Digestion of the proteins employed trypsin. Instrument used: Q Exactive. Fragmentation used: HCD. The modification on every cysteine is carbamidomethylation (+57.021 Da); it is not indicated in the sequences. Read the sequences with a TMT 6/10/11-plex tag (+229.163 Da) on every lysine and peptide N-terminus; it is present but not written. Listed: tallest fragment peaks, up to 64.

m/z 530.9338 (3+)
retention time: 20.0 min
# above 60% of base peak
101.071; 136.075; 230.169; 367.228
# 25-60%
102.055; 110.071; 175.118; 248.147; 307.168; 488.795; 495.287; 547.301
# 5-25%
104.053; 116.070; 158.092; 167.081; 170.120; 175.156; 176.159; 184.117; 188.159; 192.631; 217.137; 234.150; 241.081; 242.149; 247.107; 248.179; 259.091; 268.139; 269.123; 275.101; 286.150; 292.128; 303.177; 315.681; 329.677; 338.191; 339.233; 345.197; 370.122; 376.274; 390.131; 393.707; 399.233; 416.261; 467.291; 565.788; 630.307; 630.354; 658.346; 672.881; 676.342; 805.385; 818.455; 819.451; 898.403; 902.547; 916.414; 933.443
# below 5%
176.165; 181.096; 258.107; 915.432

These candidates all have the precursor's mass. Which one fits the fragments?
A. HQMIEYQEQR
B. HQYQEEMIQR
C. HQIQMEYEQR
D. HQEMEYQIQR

B, which is HQYQEEMIQR. Matching the b and y ions to the spectrum gives 6 for A, 14 for B, 6 for C and 7 for D.

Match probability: 99%
Marked peaks:
mz,ion
175.12,y1
303.18,y2
416.26,y3
547.30,y4
676.34,y5
805.39,y6
933.44,y7
367.23,b1
184.12,b1++
495.29,b2
248.15,b2++
658.35,b3
329.68,b3++
393.71,b4++
158.09,y1-NH3
286.15,y2-NH3
399.23,y3-NH3
915.43,y7-H2O
916.41,y7-NH3
339.23,a1
467.29,a2
630.35,a3
241.08,EE-H2O internal
242.15,IQ internal
258.11,QE internal
259.09,EE internal
292.13,QY internal
390.13,EEM internal
101.07,imm. Q
102.06,imm. E
104.05,imm. M
110.07,imm. H
136.08,imm. Y
230.17,tag ion